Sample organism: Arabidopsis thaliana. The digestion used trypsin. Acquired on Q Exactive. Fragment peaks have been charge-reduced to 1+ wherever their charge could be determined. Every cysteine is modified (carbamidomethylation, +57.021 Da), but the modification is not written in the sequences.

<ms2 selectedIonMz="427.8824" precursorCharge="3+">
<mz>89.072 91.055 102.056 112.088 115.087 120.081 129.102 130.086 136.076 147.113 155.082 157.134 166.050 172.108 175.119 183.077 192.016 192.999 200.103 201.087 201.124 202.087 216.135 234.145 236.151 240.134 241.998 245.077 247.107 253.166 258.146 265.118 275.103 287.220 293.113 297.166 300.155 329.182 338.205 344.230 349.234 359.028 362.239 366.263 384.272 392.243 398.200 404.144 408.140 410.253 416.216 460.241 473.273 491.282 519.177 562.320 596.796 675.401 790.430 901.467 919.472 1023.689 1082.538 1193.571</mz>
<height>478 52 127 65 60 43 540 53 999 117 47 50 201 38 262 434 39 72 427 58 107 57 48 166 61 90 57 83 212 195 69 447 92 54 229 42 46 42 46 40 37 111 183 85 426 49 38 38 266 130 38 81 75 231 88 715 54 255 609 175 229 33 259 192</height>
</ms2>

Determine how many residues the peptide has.
11 residues.

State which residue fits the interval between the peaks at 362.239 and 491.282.
The spacing comes out at 129.043. That corresponds to glutamine (Q) with deamidation, residue mass 129.043.

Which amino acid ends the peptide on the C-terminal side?
That is lysine (K).

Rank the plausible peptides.
AQYEDIAQ(deam)KSK, 99%

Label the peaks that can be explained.
102.056 is imm E | 129.102 is y1-H2O | 130.086 is y1-NH3 | 136.076 is imm Y | 147.113 is y1 | 172.108 is a2 | 183.077 is b2-NH3 | 200.103 is b2 | 201.087 is internal AQ(deam) | 216.135 is y2-H2O | 234.145 is y2 | 245.077 is internal ED | 258.146 is internal Q(deam)K | 265.118 is internal YE-CO | 275.103 is internal YE-H2O | 293.113 is internal YE | 300.155 is internal DIA | 329.182 is internal AQ(deam)K | 338.205 is y6 2+ | 344.230 is y3-H2O | 362.239 is y3 | 408.140 is internal YED | 416.216 is internal AQ(deam)KS | 460.241 is y8 2+ | 473.273 is y4-H2O | 491.282 is y4 | 562.320 is y5 | 596.796 is y10-H2O 2+ | 675.401 is y6 | 790.430 is y7 | 901.467 is y8-H2O | 919.472 is y8 | 1082.538 is y9 | 1193.571 is y10-NH3

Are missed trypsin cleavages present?
1 left uncut: after K9.

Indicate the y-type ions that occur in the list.
y1, y2, y3, y4, y5, y6, y7, y8 and y9.